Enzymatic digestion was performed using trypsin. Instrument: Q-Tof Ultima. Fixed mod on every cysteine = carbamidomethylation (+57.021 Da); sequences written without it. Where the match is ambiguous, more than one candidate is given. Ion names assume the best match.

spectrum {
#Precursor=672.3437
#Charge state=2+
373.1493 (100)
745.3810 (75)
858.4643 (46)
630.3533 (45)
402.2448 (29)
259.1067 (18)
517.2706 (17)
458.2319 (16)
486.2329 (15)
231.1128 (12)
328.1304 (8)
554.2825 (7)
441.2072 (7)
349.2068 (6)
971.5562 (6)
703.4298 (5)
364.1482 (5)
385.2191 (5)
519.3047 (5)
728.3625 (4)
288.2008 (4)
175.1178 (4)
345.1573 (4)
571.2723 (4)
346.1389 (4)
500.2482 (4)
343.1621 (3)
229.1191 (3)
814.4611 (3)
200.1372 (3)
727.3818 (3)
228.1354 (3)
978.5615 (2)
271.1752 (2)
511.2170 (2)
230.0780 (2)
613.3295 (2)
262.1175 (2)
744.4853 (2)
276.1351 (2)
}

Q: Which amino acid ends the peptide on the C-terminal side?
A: R, that is, arginine.

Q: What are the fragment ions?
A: y1 (175.12) | int(NL-CO) (200.14) | int(NL) (228.14) | int(LD) (229.12) | int(DN) (230.08) | a2 (231.11) | b2 (259.11) | int(FN) (262.12) | y2-NH3 (271.18) | y2 (288.20) | int(IDN) (343.16) | a3 (345.16) | b3 (373.15) | y3-NH3 (385.22) | y3 (402.24) | b4 (486.23) | y4-NH3 (500.25) | y4 (517.27) | y5-NH3 (613.33) | y5 (630.35) | y6 (745.38) | y7 (858.46) | y8 (971.56)

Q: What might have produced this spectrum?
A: (-17.03)-QFNLLDIDNLR (confident)

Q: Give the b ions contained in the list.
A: b2, b3 and b4.

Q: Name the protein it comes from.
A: 1,4-alpha-glucan branching enzyme (GBE1, A0A671V463), residues 551 to 561.

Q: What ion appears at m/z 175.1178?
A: The signal at m/z 175.1178 is annotated y1: the last residue (R), charge 1+.

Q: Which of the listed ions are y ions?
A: y1, y2, y3, y4, y5, y6, y7 and y8.